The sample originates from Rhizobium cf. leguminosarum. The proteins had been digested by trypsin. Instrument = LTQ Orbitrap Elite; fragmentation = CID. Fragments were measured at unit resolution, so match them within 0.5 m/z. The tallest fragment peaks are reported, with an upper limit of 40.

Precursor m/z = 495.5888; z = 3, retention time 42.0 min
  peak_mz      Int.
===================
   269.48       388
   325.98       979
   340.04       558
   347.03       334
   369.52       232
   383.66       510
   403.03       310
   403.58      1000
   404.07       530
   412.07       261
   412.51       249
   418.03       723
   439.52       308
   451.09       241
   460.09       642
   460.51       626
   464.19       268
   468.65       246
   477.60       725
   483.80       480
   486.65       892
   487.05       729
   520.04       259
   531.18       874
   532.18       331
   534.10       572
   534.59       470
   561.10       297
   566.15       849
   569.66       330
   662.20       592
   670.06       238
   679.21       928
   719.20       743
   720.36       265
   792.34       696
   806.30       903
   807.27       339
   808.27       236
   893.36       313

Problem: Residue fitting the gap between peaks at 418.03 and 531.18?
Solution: The spacing comes out at 113.15. That corresponds to leucine or isoleucine (L/I), residue mass 113.08.

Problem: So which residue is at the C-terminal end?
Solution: K = lysine.

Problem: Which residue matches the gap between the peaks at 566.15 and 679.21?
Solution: The two peaks differ by 113.06; this matches leucine or isoleucine (L/I), residue mass 113.08.

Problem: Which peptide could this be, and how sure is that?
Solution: GSHNAVLSGMLAAEK
Probability: 0.99

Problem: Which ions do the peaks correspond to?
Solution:
403.58 → y8(2+)
679.21 → b7
806.30 → y8
531.18 → y5
566.15 → b6
719.20 → y7
477.60 → b10(2+)
418.03 → y4
460.09 → y9(2+)
662.20 → y6
534.10 → b11(2+)
340.04 → b7(2+)
383.66 → b8(2+)
807.27 → y8 isotope
347.03 → y3
532.18 → y5 isotope
569.66 → b12(2+)
561.10 → b12-NH3(2+) or b12-H2O(2+)
720.36 → y7 isotope
412.07 → b9(2+)
468.65 → b10-H2O(2+)
451.09 → y9-H2O(2+)
670.06 → b14(2+)

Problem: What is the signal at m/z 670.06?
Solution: That's b14(2+) at m/z 670.06, in other words the first 14 residues (GSHNAVLSGMLAAE), charge 2+.

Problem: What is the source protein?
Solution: Electron transfer flavoprotein-ubiquinone oxidoreductase (A4A59_29405, A0A154IBP8, Rhizobium leguminosarum), residues 341 to 355; the same sequence is also encoded elsewhere (other genes: 25).

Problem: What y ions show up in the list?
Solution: y3, y4, y5, y6, y7, y8 and y9.